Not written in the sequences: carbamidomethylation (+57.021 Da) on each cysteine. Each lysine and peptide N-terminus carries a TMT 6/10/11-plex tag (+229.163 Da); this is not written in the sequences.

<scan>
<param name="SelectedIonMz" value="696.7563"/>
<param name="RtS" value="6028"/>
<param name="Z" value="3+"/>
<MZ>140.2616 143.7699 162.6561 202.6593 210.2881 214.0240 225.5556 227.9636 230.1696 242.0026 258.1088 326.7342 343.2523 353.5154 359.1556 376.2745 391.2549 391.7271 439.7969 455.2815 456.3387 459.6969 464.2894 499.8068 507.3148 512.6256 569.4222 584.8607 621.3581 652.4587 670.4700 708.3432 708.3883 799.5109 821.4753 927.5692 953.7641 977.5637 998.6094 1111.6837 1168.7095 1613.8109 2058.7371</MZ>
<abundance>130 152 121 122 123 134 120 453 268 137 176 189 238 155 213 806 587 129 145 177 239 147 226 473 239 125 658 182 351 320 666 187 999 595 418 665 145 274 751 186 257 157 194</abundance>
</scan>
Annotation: 376.2745 = y1, 507.3148 = y2, 621.3581 = y3, 708.3883 = y4, 821.4753 = y5, 977.5637 = y7, 343.2523 = b1, 456.3387 = b2, 569.4222 = b3, 670.4700 = b4, 799.5109 = b5, 927.5692 = b6, 998.6094 = b7, 1111.6837 = b8, 1168.7095 = b9, 652.4587 = b4-H2O, 258.1088 = internal EQ, 359.1556 = internal TEQ, 230.1696 = tag ion
ID: LLLTEQALGVLSNMK [0.99]
Molecular formula: C88[13C]8H168N20[15N]2O26S
Monoisotopic mass: 2087.2430 Da
Mass error: +2.0 ppm
Intensity explained: 64%
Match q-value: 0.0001
Neutral mass: 2087.247 Da
Residues the ladder does not order: none

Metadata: Species sampled: Drosophila melanogaster. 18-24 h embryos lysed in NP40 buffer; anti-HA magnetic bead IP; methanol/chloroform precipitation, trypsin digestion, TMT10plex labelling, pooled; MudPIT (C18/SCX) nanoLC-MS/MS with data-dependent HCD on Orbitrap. Sample conditions: material: embryos; time: 18-24 h after egg laying; extract: anti-HA immunoprecipitation; mixed conditions: BRWD3-HA IP and Oregon-R control IP, 3 replicates each. The sample was digested using trypsin. Spectra were acquired by HCD fragmentation; the instrument was Orbitrap Fusion.